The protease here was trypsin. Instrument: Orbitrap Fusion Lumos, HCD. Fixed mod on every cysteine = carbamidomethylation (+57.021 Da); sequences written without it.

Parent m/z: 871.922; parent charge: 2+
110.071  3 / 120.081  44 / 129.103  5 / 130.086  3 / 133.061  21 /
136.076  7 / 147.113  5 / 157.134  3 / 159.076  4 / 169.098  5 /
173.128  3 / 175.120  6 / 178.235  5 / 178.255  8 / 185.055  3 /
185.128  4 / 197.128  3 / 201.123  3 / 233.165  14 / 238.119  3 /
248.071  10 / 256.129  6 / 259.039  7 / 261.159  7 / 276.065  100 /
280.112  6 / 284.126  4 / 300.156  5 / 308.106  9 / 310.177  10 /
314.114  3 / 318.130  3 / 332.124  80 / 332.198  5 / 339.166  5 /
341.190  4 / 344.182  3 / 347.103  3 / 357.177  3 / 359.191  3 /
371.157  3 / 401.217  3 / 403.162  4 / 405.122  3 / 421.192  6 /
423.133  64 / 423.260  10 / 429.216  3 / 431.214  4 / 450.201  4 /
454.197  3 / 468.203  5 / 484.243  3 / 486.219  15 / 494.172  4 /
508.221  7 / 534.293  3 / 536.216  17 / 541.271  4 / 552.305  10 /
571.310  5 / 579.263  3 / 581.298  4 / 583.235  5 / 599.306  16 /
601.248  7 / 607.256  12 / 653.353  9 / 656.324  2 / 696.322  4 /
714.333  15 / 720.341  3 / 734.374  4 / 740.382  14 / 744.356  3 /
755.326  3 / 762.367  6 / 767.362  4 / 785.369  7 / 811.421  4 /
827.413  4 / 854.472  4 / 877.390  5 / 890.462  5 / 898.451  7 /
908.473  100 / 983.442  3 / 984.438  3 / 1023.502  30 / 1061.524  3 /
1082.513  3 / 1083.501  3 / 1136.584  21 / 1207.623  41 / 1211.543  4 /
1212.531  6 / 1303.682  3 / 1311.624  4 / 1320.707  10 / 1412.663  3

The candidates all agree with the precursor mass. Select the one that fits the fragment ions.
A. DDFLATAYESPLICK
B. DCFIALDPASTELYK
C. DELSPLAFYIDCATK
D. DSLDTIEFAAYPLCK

Pick B, DCFIALDPASTELYK. b and y ions matched to peaks: 1 for A, 17 for B, 1 for C and 2 for D.

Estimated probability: 0.99
Explained peaks: [(276.065, "b2"), (908.473, "y8"), (423.133, "b3"), (120.081, "imm F"), (1207.623, "y11"), (1023.502, "y9"), (1136.584, "y10"), (536.216, "b4"), (599.306, "int PASTEL"), (486.219, "int PASTE"), (233.165, "int FI-CO"), (740.382, "y6"), (607.256, "b5"), (310.177, "y2"), (248.071, "a2"), (423.260, "y3"), (552.305, "y4"), (1320.707, "y12"), (653.353, "y5"), (308.106, "int CF"), (136.076, "imm Y"), (508.221, "a4"), (261.159, "int FI"), (421.192, "int CFI"), (256.129, "int PAS"), (280.112, "int CF-CO"), (129.103, "y1-H2O"), (332.198, "int FIA"), (147.113, "y1"), (169.098, "int PA"), (300.156, "int ALD"), (890.462, "y8-H2O"), (284.126, "int DPA"), (185.128, "int IA"), (431.214, "int STEL"), (811.421, "y7"), (159.076, "int AS"), (579.263, "a5"), (1303.682, "y12-NH3"), (344.182, "int TEL"), (238.119, "int PAS-H2O"), (357.177, "int PAST"), (371.157, "int DPAS"), (130.086, "y1-NH3"), (405.122, "b3-H2O"), (157.134, "int IA-CO"), (720.341, "b6"), (534.293, "y4-H2O"), (318.130, "int STE")]